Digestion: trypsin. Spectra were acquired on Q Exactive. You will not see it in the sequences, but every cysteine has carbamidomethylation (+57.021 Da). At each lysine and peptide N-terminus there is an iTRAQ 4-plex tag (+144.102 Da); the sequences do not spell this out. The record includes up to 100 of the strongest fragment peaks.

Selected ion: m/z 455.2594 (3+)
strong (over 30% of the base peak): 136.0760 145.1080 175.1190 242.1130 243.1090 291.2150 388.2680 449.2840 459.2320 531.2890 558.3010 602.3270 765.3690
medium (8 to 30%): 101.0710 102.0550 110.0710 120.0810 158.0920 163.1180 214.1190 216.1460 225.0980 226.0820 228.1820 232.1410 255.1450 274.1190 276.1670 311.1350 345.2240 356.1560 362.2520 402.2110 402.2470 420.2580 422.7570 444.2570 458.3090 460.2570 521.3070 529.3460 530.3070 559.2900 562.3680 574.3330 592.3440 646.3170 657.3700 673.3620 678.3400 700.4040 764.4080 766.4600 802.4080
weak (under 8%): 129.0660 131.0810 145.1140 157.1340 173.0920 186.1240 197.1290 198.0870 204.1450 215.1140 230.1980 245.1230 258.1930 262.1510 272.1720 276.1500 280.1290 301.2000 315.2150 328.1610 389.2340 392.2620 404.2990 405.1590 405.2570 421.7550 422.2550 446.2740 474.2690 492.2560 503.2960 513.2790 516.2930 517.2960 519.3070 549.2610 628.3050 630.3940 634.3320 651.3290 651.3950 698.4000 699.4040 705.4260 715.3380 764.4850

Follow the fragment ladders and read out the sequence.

Precursor: m/z 455.2594; charge: 3+; neutral mass: 1362.756 Da.

y series read C-terminus first; origin at water plus a proton (19.018):
y1 291.2150: +272.1972 = K(+144.10)
y2 362.2520: +71.0370 = A
y3 449.2840: +87.0320 = S
y4 562.3680: +113.0840 = L/I
Whole peptide (MH+) minus the last y ion: 801.40 = a stretch of undetermined residues

The b-ion series, read from the N-terminus, with a start of 1.007 (one proton):
b1 232.1410: +231.1337 = S with the terminal +144.10
b3 460.2570: +228.1160 = a gap consistent with D + L/I, or E + V
b4 531.2890: +71.0320 = A
b5 602.3270: +71.0380 = A
b6 673.3620: +71.0350 = A
b7 802.4080: +129.0460 = E

Putting the steps together: S<228.1160>AAAELSAK. This is not a full sequence. Leu and Ile weigh the same, so both are written L.

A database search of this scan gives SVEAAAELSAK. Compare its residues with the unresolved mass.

228.1160: VE, 228.111 by calculation
The peptide's calculated mass is 1362.760 Da.

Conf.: 99%
Peak assignments:
y1: 291.2150
y10-NH3++: 558.3010
intact tag: 145.1080
y3: 449.2840
b4: 531.2890
b5: 602.3270
y2-NH3: 345.2240
y2: 362.2520
b6: 673.3620
b3: 460.2570
a5: 574.3330
b1: 232.1410
AAA internal: 214.1190
imm. E: 102.0550
y4: 562.3680
b7: 802.4080
a4: 503.2960
b4-H2O: 513.2790
a1: 204.1450